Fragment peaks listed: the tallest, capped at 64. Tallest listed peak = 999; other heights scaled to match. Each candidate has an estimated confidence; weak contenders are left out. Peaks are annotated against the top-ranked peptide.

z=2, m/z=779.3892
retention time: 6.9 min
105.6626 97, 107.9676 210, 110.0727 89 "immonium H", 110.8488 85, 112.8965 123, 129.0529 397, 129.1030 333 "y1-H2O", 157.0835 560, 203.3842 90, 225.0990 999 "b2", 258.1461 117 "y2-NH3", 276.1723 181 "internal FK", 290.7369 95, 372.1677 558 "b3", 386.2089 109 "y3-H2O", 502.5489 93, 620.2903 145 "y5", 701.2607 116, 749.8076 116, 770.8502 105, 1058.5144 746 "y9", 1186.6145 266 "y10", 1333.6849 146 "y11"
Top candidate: SHFKPNNISEEQK
Reliability: good, 90%
Molecular formula: C67H104N20O23; Monoisotopic mass: 1556.7583 Da; Precursor mass error: +3.5 ppm; Intensity explained: 64%; Cleavages seen: 4 of 12; Neutral mass: 1556.764 Da; Order not shown by the fragments: S1-H2, P5-I8, S9-K13

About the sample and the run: The sample was obtained from Saccharomyces cerevisiae. Experimental condition: material: mitochondria; genotype: wild type; method: Orbitrap Exploris 480, DDA positive mode. Proteins were digested with trypsin. Acquired with HCD fragmentation.